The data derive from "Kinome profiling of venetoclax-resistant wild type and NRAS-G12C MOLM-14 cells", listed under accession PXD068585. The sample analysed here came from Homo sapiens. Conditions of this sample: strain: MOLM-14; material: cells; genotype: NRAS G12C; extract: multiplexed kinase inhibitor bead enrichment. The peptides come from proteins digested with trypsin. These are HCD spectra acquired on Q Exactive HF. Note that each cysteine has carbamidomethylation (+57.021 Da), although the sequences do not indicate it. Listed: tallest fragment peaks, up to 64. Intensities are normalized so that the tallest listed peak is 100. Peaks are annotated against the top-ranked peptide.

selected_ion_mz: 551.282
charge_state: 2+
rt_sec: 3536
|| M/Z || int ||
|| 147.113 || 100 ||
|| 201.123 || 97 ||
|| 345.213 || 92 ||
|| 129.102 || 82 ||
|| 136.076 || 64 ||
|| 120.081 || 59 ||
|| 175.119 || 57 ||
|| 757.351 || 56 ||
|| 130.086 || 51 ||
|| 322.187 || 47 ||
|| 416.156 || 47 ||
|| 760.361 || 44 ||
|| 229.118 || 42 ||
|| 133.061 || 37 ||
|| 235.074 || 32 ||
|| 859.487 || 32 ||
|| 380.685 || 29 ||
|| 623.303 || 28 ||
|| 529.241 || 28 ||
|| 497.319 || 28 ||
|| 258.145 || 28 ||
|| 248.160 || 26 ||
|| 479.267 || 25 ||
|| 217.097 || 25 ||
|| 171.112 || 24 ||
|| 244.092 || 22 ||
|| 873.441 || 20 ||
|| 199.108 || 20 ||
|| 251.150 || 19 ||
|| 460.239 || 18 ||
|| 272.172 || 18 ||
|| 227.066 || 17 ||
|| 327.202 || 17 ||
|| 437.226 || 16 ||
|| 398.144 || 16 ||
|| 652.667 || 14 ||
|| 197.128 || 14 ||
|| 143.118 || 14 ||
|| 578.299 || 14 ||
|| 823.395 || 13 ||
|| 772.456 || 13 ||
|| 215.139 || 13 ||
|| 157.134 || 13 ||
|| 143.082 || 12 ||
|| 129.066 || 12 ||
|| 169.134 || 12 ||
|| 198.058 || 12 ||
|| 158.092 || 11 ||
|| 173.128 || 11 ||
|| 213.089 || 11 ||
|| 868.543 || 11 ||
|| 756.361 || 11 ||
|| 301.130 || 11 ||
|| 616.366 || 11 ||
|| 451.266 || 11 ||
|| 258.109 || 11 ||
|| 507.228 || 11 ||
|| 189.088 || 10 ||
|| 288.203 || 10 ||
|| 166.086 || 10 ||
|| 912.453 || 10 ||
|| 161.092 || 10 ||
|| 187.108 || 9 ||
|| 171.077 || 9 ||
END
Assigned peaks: 147.113 -> y1 +K, 248.160 -> y2 +T, 345.213 -> y3 +P, 460.239 -> y4 +D, 623.303 -> y5 +Y, 760.361 -> y6 +H, 380.685 -> y6 2+, 873.441 -> y7 +I, 437.226 -> y7 2+, 229.118 -> b2 +DI, 757.351 -> b6, 129.102 -> y1-H2O, 130.086 -> y1-NH3, 327.202 -> y3-H2O, 201.123 -> a2, 171.112 -> PT-CO internal, 199.108 -> PT internal, 213.089 -> DP internal, 251.150 -> IH internal, 301.130 -> HY internal, 416.156 -> HYD internal, 529.241 -> IHYD internal, 136.076 -> imm(Y)
Proposed peptide: DIIHYDPTK, 99%
PTMs: none | Molecular formula: C50H76N12O16 | Explained intensity: 56% | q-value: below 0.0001 | From protein: Nucleolar protein 8 (NOL8, Q76FK4) | Protein positions: 943-951 | Protein's organism: Homo sapiens | Precursor neutral mass: 1100.549 Da | Residues the ladder does not order: D1-I2